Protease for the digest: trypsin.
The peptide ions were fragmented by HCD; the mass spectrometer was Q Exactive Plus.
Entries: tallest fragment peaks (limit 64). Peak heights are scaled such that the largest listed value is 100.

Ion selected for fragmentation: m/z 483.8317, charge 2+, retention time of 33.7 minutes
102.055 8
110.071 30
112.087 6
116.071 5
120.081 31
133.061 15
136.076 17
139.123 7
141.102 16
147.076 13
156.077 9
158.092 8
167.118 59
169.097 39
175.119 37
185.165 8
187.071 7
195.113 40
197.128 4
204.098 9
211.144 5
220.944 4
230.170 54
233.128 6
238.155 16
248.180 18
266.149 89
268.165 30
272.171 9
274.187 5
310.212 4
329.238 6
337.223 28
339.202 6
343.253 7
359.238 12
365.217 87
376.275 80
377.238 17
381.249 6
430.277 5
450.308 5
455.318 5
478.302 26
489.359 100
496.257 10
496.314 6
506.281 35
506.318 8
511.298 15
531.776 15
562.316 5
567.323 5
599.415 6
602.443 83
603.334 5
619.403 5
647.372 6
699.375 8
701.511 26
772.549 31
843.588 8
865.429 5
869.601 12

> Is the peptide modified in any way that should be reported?
Modified: yes (a TMT 6/10/11-plex tag on K7).

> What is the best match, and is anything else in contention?
APVPLLK(+229.16)
Confidence in the match: probable
Next best: PAVPLLK(+229.16) (outside chance)
These differ by one swap of neighbours.

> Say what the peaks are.
a2 = 141.102, b2 = 169.097, whole tag = 230.170, b3 = 268.165, int(VPL) = 310.212, a4 = 337.223, b4 = 365.217, y1 = 376.275, a5 = 450.308, b5 = 478.302, y2 = 489.359, y3 = 602.443